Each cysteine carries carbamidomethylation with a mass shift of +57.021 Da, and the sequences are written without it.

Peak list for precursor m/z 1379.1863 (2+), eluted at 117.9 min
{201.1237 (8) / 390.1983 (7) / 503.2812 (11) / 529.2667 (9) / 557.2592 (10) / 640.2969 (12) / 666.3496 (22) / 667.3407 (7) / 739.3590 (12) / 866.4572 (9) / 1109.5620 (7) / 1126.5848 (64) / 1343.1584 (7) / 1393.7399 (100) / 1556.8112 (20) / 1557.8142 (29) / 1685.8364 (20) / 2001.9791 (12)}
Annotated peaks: y3 at 390.1983 | y4 at 503.2812 | y5 at 666.3496 | y7 at 866.4572 | y9 at 1126.5848 | y12 at 1393.7399 | y13 at 1556.8112 | y14 at 1685.8364 | b6 at 557.2592 | y9-NH3 at 1109.5620 | b7-H2O at 640.2969 | b8-H2O at 739.3590 | a2 at 201.1237 | a6 at 529.2667 | y13 M+1 at 1557.8142
Top candidate: DLGDGVTVDSIEYPGLPYSLYLNEK
Match probability: 0.90
Molecular formula: C125H189N27O43; Monoisotopic mass: 2756.3433 Da; Mass error: +5.4 ppm; Bond coverage: 9 of 24; Precursor neutral mass: 2756.358 Da; Order not shown by the fragments: D1-V6, T7-I11, P14-L16, P17-Y18, S19-L20, N23-K25

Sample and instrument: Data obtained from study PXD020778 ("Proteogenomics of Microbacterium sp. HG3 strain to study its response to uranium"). Biological source: Microbacterium sp. Sample details: strain: HG3. Digestion of the proteins employed trypsin. Mass spectrometer: Q Exactive HF.